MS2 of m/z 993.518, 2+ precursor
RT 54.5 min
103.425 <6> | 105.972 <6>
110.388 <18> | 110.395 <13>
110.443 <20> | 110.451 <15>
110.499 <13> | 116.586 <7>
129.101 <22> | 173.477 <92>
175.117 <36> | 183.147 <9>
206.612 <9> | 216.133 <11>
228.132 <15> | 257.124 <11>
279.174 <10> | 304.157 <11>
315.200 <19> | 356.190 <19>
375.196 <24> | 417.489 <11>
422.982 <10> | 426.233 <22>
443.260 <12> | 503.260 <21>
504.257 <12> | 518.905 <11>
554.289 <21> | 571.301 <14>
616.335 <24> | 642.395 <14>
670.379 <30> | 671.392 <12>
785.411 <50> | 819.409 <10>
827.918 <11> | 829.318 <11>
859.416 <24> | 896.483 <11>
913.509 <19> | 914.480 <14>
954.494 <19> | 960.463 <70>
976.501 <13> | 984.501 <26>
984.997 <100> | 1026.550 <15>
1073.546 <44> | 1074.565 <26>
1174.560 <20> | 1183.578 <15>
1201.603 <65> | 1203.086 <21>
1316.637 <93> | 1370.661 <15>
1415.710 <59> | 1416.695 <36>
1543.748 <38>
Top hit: KSVQQVDQLTNELQAER
Conf.: 0.99
PTMs: none
Formula: C82H140N26O31
Calculated mass: 1985.0178 Da
Backbone bonds with an ion: 14 of 16
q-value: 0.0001
Order not shown by the fragments: K1-S2, N11-E12
Peak labels:
| m/z | ion |
|---|---|
| 175.117 | y1 |
| 216.133 | b2 |
| 228.132 | int VQ |
| 257.124 | int QQ |
| 304.157 | y2 |
| 315.200 | b3 |
| 356.190 | int VQQ |
| 375.196 | y3 |
| 426.233 | b4-17 |
| 443.260 | b4 |
| 503.260 | y4 |
| 554.289 | b5-17 |
| 616.335 | y5 |
| 670.379 | b6 |
| 785.411 | b7 |
| 859.416 | y7 |
| 960.463 | y8 |
| 984.501 | precursor-18^2 |
| 984.997 | precursor-17^2 |
| 1026.550 | b9 |
| 1073.546 | y9 |
| 1183.578 | y10-18 |
| 1201.603 | y10 |
| 1316.637 | y11 |
| 1370.661 | b12 |
| 1415.710 | y12 |
| 1543.748 | y13 |

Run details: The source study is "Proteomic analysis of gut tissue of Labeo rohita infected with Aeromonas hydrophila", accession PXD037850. Origin (species): Labeo rohita. Experimental condition: material: intestine tissue; treatment: vehicle (PBS injection); time: 48 hours post infection. Peptides were produced with trypsin as the protease. Instrument used: Orbitrap Fusion. Fragmentation used: HCD.